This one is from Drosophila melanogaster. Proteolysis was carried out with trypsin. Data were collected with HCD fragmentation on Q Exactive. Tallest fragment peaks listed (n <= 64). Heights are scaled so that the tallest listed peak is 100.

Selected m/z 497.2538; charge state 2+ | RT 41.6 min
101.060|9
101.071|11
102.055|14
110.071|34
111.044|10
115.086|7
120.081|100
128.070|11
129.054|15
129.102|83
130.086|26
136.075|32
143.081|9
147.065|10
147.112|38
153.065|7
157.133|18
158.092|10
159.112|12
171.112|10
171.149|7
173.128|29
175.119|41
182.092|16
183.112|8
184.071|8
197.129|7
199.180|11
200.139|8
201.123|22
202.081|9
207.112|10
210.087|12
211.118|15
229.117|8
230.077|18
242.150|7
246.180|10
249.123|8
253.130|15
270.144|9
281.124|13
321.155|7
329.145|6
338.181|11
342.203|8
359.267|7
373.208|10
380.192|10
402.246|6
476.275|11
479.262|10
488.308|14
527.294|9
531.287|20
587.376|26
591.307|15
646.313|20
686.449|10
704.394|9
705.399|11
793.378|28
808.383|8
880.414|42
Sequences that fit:
* ISFDEVQR: 99%
Calculated monoisotopic mass: 992.4927 Da; Precursor mass error: +0.3 ppm; Intensity explained: 33%; Observed mass: 992.493 Da
Peak identities: imm(Q) at 101.071; imm(E) at 102.055; imm(F) at 120.081; y(1)-NH3 at 158.092; a(2) at 173.128; y(1) at 175.119; b(2)-H2O at 183.112; b(2) at 201.123; y(3) at 402.246; y(4) at 531.287; y(5) at 646.313; y(6) at 793.378; y(7) at 880.414